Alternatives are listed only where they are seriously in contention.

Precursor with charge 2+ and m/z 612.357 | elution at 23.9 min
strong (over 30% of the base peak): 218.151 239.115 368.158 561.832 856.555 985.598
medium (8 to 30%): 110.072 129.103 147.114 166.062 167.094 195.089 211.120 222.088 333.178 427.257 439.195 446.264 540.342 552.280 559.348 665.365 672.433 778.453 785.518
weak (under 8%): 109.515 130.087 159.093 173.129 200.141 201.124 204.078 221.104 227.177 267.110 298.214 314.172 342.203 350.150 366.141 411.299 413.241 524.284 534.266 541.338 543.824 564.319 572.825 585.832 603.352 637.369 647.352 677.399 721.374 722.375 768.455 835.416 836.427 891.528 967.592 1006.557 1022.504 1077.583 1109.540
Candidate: THEALILLDAK (0.99)
Formula: C55H94N14O17; Calculated monoisotopic mass: 1222.6921 Da; Matched intensity: 83%; Bonds covered: 10 of 10; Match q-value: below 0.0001; Source protein: Heat resistance protein YfdX1 (C3Y92_06055, A0A4P6HIE6); Protein positions: 77-87
Peaks accounted for: immonium H (110.072) | y1-H2O (129.103) | y1-NH3 (130.087) | y1 (147.114) | y2-H2O (200.141) | y2-NH3 (201.124) | a2 (211.120) | y2 (218.151) | b2-H2O (221.104) | internal-LI (227.177) | b2 (239.115) | internal-HE (267.110) | internal-ALI (298.214) | internal-EAL (314.172) | y3 (333.178) | internal-LLD (342.203) | b3-H2O (350.150) | b3 (368.158) | internal-ALIL (411.299) | internal-LLDA (413.241) | internal-EALI (427.257) | b4 (439.195) | y4 (446.264) | a5 (524.284) | b5-H2O (534.266) | y5-H2O (541.338) | b5 (552.280) | y5 (559.348) | y10++ (561.832) | parent-H2O++ (603.352) | a6 (637.369) | b6-H2O (647.352) | b6 (665.365) | y6 (672.433) | b7 (778.453) | y7 (785.518) | y8 (856.555) | b8 (891.528) | y9-H2O (967.592) | y9 (985.598) | b9 (1006.557)

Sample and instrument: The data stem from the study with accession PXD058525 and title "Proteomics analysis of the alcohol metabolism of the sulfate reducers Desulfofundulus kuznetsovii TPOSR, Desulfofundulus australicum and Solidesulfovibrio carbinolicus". Sample details: material: cells; genotype: wild type; treatment: electron donor: ethanol; dose: 20 mM; medium: sulfate basal medium with cobalt and vitamin B12; time: mid-exponential phase. Peptides were generated by digestion with trypsin. Setup: Orbitrap Exploris 480, HCD.